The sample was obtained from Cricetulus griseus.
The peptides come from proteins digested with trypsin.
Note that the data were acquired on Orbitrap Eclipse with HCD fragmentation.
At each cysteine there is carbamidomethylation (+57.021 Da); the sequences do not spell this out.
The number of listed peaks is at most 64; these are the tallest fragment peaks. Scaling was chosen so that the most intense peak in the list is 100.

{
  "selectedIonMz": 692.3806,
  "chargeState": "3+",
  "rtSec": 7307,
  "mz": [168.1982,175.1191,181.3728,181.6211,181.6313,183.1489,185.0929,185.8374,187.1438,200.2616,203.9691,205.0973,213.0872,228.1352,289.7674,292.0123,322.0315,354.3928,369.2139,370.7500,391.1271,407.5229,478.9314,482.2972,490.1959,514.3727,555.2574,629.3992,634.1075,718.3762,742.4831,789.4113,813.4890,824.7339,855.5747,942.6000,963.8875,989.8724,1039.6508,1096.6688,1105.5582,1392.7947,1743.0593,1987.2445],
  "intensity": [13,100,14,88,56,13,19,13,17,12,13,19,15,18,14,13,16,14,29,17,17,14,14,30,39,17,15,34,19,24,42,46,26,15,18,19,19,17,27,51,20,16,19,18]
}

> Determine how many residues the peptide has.
18 amino acid residues.

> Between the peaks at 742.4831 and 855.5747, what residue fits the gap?
The gap is 113.0916, which matches leucine or isoleucine (L/I), residue mass 113.0841.

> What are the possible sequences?
CTEVIQTFGPSLLDILLR, secure, 99%

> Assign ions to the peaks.
175.1191 y(1), 514.3727 y(4), 629.3992 y(5), 742.4831 y(6), 855.5747 y(7), 942.6000 y(8), 1039.6508 y(9), 1096.6688 y(10), 391.1271 b(3), 490.1959 b(4)